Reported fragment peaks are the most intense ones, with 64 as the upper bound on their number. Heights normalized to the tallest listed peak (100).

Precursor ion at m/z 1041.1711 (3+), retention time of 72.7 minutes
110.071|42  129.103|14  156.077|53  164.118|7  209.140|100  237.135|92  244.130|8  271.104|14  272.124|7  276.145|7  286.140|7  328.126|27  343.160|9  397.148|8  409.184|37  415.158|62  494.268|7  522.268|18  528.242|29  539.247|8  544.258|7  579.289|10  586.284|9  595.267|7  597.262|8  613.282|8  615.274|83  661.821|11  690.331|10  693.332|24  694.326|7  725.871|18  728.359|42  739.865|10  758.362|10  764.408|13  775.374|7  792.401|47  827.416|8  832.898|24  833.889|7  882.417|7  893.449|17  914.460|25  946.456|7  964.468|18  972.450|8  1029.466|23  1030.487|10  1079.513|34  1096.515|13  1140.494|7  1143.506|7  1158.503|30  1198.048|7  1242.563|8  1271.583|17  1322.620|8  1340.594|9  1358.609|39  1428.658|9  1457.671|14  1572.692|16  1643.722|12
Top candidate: HVGDLGNVTADKDGVADVSIEDSVISLSGDH
Certainty: 0.99
Modified residues: none
Chemical formula: C130H209N37O52
Calculated monoisotopic mass: 3120.4847 Da
Source protein: Superoxide dismutase [Cu-Zn] (SOD1, P00441)
Residues: 81-111
Taxon: Homo sapiens
Precursor neutral mass: 3120.491 Da
Ion assignments: 110.071 immonium H, 156.077 y_1, 209.140 a_2, 237.135 b_2, 244.130 int(DK), 271.104 y_2, 272.124 int(VGD), 276.145 b_3-H2O, 286.140 int(GDL), 328.126 y_3, 343.160 int(GDLG), 397.148 y_4-H2O, 409.184 b_4, 415.158 y_4, 522.268 b_5, 528.242 y_5, 579.289 b_6, 597.262 y_6-H2O, 615.274 y_6, 661.821 b_13 2+, 690.331 b_14 2+, 693.332 b_7, 728.359 y_7, 739.865 b_15 2+, 764.408 a_8, 792.401 b_8, 832.898 b_17 2+, 893.449 b_9, 914.460 y_9, 1079.513 b_11

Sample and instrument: The sample analysed here came from Homo sapiens. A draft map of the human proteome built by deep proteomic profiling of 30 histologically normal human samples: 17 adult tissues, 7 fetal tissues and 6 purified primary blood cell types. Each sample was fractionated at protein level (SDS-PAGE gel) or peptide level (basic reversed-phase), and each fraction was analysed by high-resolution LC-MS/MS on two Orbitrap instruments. Sample details: clinical group: histologically normal; time: adult; material: retina; extract: SDS-PAGE gel protein fractionation; method: gel fractionation, LTQ Orbitrap Elite; fraction: 21. Spectra were acquired by HCD fragmentation.